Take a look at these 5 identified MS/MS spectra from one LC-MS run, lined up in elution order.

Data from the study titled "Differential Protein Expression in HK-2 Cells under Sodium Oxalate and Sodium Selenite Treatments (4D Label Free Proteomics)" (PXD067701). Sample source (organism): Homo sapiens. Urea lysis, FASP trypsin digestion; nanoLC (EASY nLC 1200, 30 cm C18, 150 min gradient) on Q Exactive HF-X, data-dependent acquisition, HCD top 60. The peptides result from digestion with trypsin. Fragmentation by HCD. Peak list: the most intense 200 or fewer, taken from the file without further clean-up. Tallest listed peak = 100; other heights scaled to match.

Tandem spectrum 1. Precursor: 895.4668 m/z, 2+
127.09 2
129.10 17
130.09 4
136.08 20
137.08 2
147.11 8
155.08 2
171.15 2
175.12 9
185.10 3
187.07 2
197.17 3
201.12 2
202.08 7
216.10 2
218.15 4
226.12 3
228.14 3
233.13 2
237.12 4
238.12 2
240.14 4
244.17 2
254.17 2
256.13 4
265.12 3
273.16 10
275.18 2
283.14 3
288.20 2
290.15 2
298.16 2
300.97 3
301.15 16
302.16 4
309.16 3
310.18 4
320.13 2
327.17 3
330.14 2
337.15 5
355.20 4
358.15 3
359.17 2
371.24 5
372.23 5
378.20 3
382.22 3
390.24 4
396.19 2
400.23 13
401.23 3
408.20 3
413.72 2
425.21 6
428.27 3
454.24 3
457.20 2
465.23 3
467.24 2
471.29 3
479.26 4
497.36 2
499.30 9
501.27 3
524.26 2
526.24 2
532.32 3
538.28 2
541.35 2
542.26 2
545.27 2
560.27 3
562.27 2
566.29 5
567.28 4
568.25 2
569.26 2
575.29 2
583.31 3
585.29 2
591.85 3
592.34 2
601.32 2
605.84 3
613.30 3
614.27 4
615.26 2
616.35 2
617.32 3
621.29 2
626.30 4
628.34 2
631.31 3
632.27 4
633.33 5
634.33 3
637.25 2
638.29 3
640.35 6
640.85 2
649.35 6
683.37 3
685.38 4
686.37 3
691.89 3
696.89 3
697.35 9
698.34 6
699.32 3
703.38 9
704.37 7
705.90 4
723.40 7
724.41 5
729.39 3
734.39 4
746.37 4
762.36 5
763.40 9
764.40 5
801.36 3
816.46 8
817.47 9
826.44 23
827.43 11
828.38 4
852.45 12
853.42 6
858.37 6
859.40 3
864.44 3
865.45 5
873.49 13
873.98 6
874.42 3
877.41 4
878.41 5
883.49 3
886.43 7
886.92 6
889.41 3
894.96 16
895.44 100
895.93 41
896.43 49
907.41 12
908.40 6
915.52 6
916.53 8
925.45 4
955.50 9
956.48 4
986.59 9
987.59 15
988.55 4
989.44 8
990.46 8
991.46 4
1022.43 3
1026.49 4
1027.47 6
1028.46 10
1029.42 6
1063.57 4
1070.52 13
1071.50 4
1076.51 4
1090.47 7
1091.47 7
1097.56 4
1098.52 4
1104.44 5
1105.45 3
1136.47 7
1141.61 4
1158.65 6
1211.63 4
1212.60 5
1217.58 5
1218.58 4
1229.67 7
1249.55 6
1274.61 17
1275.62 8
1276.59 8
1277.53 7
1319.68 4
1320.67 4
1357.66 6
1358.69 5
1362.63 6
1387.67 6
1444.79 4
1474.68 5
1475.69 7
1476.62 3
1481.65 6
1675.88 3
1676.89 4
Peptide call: KWLLLNDPEDTSSGSK, 90%
Modifications: none; Matched intensity: 10%; Bonds covered: 10 of 15
Fragment annotation: y1-H2O at 129.10; y1-NH3 at 130.09; y1 at 147.11; y3-H2O at 273.16; b2-NH3 at 298.16; y4 at 378.20; b3 at 428.27; y5 at 465.23; b4 at 541.35; y6 at 566.29; b12-NH3++ at 698.34; precursor-H2O++ at 886.43; y9-H2O at 889.41; y9 at 907.41; y10 at 1022.43; y11 at 1136.47; y12 at 1249.55; y13 at 1362.63; y14 at 1475.69

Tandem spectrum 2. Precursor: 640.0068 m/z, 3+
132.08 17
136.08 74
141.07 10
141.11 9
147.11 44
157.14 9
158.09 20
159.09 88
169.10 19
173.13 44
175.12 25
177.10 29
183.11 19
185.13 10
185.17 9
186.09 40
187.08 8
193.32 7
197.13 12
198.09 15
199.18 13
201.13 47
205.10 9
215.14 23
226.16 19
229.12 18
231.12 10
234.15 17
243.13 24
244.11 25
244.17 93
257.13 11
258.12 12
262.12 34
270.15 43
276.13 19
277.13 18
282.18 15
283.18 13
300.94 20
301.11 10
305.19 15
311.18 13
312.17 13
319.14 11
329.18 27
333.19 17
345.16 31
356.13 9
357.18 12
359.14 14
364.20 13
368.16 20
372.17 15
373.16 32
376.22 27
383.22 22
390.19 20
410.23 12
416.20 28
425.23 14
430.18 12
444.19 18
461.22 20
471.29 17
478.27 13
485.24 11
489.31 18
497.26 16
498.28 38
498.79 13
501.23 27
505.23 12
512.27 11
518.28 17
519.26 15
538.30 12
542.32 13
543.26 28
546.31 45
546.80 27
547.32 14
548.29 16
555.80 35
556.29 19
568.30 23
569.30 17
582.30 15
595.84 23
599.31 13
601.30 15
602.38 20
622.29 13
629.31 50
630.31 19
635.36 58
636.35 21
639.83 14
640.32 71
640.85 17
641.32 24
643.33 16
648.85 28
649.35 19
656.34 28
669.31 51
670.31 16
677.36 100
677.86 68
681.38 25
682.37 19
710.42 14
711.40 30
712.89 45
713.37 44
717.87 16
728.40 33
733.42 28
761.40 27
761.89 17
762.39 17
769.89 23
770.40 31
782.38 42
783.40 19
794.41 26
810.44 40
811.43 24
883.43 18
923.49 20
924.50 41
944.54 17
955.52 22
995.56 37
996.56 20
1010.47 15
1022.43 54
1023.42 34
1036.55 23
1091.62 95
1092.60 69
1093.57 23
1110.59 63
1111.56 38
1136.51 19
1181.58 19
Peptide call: WADAVIAAGGDGTMLLAASK, 90%
Modifications: none; Matched intensity: 11%; Bonds covered: 11 of 19
Fragment annotation: y1 at 147.11; imm(W) at 159.09; y2 at 234.15; y3 at 305.19; a3 at 345.16; b3 at 373.16; y4 at 376.22; b4 at 444.19; y5-H2O at 471.29; y5 at 489.31; b5 at 543.26; y6 at 602.38; b6 at 656.34; y7 at 733.42
Probable co-eluting peptide: DRTQQYDDLIDEFMK, charge 3, m/z 639.64; its peaks: y3 at 425.23; b5 at 629.31; y6 at 782.38; b8 at 1022.43

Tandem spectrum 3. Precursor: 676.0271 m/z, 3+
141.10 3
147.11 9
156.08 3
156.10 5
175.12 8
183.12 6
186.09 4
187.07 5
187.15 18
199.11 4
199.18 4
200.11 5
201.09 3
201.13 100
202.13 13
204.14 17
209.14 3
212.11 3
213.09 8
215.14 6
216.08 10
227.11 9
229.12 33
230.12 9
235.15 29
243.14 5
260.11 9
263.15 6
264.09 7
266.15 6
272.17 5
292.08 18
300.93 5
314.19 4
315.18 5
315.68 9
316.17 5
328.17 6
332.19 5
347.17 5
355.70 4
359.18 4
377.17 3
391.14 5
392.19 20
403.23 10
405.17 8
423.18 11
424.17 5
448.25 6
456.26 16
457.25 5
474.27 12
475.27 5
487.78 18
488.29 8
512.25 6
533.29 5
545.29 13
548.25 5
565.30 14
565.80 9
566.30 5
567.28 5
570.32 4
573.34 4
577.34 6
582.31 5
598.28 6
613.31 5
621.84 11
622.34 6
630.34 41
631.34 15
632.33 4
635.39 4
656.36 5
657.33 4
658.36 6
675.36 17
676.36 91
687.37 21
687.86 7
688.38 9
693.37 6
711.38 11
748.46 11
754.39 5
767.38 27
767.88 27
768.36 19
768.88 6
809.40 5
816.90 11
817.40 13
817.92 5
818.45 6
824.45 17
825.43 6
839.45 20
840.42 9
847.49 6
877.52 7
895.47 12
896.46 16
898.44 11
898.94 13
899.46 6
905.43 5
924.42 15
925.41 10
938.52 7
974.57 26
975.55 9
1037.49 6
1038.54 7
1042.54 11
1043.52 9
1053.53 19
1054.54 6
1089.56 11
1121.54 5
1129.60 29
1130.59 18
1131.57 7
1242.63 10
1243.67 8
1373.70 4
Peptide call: IDYVLYKAVSGFYISC(+57.02)K, 90%
Modifications: carbamidomethylation on C16; Matched intensity: 19%; Bonds covered: 7 of 16
Fragment annotation: y1 at 147.11; a2 at 201.13; a2 iso1 at 202.13; b2 at 229.12; b3 at 392.19; b7++ at 448.25; b8-NH3++ at 475.27; b9++ at 533.29; b6 at 767.38; y6 at 817.40; y14++ at 817.92; y15++ at 899.46; y10 at 1131.57; y11-NH3 at 1242.63

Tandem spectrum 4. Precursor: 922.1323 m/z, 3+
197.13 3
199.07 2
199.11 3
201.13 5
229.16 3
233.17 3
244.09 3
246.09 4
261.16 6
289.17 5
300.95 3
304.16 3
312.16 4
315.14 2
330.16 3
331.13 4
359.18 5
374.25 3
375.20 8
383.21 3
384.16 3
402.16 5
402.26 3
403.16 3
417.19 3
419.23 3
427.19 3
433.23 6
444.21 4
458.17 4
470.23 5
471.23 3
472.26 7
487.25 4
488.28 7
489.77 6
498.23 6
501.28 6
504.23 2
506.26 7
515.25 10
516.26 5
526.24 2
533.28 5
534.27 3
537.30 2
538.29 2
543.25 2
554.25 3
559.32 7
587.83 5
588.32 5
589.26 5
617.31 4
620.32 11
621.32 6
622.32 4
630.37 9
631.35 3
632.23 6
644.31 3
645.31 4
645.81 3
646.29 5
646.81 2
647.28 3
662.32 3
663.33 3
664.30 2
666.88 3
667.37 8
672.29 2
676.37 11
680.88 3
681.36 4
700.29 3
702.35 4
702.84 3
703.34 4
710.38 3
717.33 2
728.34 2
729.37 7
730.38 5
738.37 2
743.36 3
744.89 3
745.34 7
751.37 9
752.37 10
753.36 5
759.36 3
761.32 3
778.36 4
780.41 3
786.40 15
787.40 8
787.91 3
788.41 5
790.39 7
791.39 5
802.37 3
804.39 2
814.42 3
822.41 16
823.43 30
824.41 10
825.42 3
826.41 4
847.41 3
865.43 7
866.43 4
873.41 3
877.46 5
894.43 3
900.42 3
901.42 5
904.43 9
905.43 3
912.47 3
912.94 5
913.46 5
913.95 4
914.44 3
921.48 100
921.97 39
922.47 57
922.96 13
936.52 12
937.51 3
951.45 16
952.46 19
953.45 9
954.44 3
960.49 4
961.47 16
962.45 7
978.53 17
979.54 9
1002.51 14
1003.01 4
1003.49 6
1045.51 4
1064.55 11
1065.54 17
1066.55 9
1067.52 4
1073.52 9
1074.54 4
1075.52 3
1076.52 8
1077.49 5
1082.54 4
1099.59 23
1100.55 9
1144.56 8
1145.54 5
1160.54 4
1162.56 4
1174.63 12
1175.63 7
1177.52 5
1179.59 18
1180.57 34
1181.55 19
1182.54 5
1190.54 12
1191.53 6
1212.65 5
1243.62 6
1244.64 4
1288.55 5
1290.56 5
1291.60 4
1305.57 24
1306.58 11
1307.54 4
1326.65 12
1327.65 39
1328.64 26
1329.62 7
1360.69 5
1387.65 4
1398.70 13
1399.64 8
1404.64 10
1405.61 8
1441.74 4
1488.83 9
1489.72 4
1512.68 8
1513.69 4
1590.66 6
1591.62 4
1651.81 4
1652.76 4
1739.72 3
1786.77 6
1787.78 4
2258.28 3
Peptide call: TPLSDTLHLPVWVDNDGNC(+57.02)AALAER, 99%
Modifications: carbamidomethylation on C19; Matched intensity: 17%; Bonds covered: 17 of 24
Fragment annotation: b2 at 199.11; y2 at 304.16; y3 at 375.20; b8++ at 433.23; y8-NH3++ at 444.21; y4 at 488.28; b9++ at 489.77; b10++ at 538.29; y5 at 559.32; b11++ at 587.83; b11++ iso1 at 588.32; y6 at 630.37; b12++ at 680.88; b7-H2O at 710.38; b14++ at 787.91; b14++ iso1 at 788.41; y7 at 790.39; b8 at 865.43; b8 iso1 at 866.43; y8 at 904.43; y8 iso1 at 905.43; y9 at 961.47; b9 at 978.53; b9 iso1 at 979.54; y19++ at 1075.52; b11 at 1174.63; b11 iso1 at 1175.63; y11 at 1190.54; y12-NH3 at 1288.55; y12 at 1305.57; y12 iso1 at 1306.58; y13 at 1404.64; y14 at 1590.66

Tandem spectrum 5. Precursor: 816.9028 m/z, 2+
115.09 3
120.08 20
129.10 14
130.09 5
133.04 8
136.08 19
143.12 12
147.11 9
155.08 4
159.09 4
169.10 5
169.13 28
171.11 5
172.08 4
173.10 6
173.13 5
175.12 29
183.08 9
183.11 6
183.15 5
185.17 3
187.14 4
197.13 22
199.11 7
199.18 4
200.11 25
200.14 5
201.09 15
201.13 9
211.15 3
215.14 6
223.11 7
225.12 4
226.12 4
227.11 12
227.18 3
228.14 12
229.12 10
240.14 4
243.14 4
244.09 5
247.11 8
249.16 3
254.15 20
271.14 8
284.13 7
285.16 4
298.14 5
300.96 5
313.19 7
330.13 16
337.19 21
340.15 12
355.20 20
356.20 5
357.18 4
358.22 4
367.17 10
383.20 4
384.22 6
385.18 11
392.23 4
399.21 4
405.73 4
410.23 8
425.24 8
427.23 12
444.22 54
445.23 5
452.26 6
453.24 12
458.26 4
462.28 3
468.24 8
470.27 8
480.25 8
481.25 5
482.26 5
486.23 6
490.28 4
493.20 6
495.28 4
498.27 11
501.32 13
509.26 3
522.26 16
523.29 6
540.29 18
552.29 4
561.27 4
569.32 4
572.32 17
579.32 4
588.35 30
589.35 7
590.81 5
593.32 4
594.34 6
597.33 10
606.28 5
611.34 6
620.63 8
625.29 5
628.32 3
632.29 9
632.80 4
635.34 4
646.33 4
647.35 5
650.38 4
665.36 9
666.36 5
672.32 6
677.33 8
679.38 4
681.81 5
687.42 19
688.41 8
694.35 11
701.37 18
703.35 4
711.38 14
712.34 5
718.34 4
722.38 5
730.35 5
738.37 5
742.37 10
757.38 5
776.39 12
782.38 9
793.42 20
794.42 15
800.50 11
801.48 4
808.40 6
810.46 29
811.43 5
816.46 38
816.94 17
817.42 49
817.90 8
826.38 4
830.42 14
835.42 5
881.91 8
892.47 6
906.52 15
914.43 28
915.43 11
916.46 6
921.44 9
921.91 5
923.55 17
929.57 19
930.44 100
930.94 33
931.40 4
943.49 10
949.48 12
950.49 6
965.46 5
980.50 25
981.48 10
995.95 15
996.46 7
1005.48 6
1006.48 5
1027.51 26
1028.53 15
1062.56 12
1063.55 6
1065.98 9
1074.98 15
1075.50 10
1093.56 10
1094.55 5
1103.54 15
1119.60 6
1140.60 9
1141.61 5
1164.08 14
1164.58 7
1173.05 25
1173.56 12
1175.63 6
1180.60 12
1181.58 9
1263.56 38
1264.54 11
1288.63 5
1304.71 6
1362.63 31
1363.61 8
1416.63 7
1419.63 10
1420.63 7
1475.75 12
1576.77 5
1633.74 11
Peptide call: AEEYILGDFC(+57.02)FLR, 90%
Modifications: carbamidomethylation on C10; Matched intensity: 11%; Bonds covered: 8 of 12
Fragment annotation: imm(F) at 120.08; imm(C(cam)) at 133.04; imm(Y) at 136.08; a2 at 173.10; y1 at 175.12; b2-H2O at 183.08; b2 at 201.09; b3 at 330.13; b4 at 493.20; b5 at 606.28; y5 at 742.37; b7 at 776.39; y7 at 914.43; y7 iso1 at 915.43; y8 at 1027.51; y9 at 1140.60; y9 iso1 at 1141.61